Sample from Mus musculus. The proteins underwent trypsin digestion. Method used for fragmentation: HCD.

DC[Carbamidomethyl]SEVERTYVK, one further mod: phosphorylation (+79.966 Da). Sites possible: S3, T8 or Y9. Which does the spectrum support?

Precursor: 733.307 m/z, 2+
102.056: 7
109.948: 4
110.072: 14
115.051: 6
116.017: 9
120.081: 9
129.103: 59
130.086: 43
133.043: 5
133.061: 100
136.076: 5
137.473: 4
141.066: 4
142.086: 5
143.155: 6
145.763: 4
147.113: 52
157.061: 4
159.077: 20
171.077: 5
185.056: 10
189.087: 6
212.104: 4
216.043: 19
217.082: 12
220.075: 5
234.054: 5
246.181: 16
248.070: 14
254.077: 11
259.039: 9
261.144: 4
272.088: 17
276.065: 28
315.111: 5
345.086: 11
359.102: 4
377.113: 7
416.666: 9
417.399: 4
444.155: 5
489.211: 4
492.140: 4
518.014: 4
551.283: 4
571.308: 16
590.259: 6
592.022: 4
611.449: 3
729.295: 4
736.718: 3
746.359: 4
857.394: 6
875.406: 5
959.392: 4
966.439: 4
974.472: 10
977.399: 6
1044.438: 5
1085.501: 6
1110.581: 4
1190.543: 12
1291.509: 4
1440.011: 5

Putting the modification on Y9 matches y(3) at 489.211 and b(8) at 977.399; putting it on T8 does not. The ions y(4) at 590.259, y(7) at 974.472 and b(8) at 977.399 fit Y9 and not S3. So it is Y9: DC[Carbamidomethyl]SEVERTY[Phospho]VK.

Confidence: 99%
Fragment matches: y(1)-H2O (129.103), y(1) (147.113), y(1)-NH3 (130.086), b(2) (276.065), imm Y(ph) (216.043), y(2) (246.181), a(2) (248.070), y(9) (1190.543), b(3)-H2O (345.086), y(7) (974.472), imm E (102.056), C[Carbamidomethyl]SE internal (377.113), y(8)-H2O (1085.501), y(4) (590.259), y(6)-H2O (857.394), b(8) (977.399), imm C(cam) (133.043), TY[Phospho]V internal (444.155), imm Y (136.076), y(6) (875.406), b(4) (492.140), b(8)-H2O (959.392), y(5) (746.359), C[Carbamidomethyl]SE-H2O internal (359.102), y(3) (489.211)